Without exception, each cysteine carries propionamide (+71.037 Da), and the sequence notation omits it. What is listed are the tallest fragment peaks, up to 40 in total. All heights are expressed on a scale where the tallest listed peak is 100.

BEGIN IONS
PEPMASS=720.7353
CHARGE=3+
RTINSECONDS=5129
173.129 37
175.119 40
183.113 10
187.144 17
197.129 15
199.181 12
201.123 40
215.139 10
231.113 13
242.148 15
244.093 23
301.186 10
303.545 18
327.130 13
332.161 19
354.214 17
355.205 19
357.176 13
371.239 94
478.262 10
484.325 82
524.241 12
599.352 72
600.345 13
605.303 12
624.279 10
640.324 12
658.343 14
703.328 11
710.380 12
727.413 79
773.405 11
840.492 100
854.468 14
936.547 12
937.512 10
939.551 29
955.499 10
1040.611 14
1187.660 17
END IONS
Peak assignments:
- 175.119: y1 +R
- 371.239: y3 +PV
- 484.325: y4 +I
- 599.352: y5 +D
- 727.413: y6 +Q
- 840.492: y7 +L
- 939.551: y8 +V
- 1040.611: y9 +T
- 1187.660: y10 +F
- 201.123: b2 +VT
- 658.343: b6
- 354.214: y3-NH3
- 710.380: y6-NH3
- 355.205: y6-H2O(2+)
- 183.113: b2-H2O
- 640.324: b6-H2O
- 854.468: b8-H2O
- 955.499: b9-H2O
- 173.129: a2
- 187.144: int(TL-CO)
- 197.129: int(PV)
- 215.139: int(TL)
- 242.148: int(LQ)
- 244.093: int(NE)
- 357.176: int(LQD)
Peptide: VTNETLTLTFTVLQDIPVR (prob. 0.99)
Modifications: none
Chemical formula: C97H162N24O31
Calculated monoisotopic mass: 2159.1838 Da
Matched intensity: 81%
Protein match: Alpha-2-macroglobulin (A2M, Q7SIH1)
Residues: 1458-1476
Protein's organism: Bos taurus
Neutral mass: 2159.184 Da

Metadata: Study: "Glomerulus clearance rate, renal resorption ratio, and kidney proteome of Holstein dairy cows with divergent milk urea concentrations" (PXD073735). Sample source (organism): Bos taurus. Recorded for this sample: strain: German Holstein; material: kidney cortex and medulla; medium: total mixed ration, 15% crude protein. Digested with trypsin. Note that the instrument was Q Exactive HF.